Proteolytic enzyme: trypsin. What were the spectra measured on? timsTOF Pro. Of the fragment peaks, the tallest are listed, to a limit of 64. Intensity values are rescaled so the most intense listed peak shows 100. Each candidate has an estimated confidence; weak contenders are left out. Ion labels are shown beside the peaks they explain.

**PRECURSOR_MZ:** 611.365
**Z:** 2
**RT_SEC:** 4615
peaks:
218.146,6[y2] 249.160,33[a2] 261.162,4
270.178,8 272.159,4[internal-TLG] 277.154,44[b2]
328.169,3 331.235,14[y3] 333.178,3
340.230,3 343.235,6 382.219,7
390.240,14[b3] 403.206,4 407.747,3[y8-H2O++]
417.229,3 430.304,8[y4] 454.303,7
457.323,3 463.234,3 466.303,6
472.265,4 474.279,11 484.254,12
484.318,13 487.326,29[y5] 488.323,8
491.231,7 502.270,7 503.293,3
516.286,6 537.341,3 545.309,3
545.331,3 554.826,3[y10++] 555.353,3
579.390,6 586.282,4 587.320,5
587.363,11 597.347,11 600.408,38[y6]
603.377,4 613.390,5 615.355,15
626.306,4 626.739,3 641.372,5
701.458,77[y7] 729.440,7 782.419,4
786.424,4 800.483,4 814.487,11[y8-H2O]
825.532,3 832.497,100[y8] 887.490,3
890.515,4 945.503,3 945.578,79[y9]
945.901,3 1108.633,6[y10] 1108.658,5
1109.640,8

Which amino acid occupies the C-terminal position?
Lysine (K)

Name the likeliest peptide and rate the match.
* LYIMTLGVLAK [almost certain]

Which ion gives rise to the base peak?
The identity of the m/z 832.497 peak is y8: the last 8 residues (MTLGVLAK), charge 1+.